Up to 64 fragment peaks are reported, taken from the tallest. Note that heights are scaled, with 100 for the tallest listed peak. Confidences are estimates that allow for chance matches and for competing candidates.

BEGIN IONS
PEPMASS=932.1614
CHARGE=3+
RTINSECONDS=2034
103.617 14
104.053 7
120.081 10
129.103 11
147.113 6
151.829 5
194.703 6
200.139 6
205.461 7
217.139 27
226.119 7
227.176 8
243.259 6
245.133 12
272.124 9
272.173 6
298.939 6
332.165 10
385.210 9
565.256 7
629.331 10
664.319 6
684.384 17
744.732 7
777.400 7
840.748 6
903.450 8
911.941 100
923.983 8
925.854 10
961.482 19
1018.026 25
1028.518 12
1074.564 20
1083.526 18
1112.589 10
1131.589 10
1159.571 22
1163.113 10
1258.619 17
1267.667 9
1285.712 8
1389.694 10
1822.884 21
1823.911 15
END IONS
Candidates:
- MLSTTLILVPAAGHMVMSEQPQAVNR | fairly confident
Molecular formula: C120H204N34O36S3
Calculated mass: 2793.4340 Da
Mass error: +10.2 ppm
Intensity explained: 60%
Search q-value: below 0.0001
Protein match: Alpha/beta hydrolase fold-1 (DEACI_1316, A0A8S0VWB0)
Location: 218-243
Species: Acididesulfobacillus acetoxydans
Precursor neutral mass: 2793.462 Da
Residues whose order the peaks leave open: M1-L2, T4-L6, P10-H14, S18-Q20, P21-R26
Ions assigned: 684.384 (y6), 1028.518 (y9), 1159.571 (y10), 1258.619 (y11), 1389.694 (y12), 1822.884 (y17), 911.941 (y17^2), 961.482 (y18^2), 1018.026 (y19^2), 1074.564 (y20^2), 245.133 (b2), 332.165 (b3), 629.331 (b6-18), 217.139 (a2), 226.119 (internal-QP), 227.176 (internal-LI), 565.256 (internal-PAAGHM), 104.053 (Imm-M)

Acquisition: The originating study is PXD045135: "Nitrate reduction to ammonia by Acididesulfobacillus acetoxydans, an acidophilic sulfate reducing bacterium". Taxonomy: Acididesulfobacillus acetoxydans. Recorded for this sample: strain: DSM 29876; material: cells; medium: anoxic basal medium with glycerol and yeast extract; time: mid-exponential phase; treatment: nitrate as electron acceptor (20 mM nitrate). For digestion, trypsin was used. Mass spectrometer Orbitrap Exploris 480, fragmentation HCD.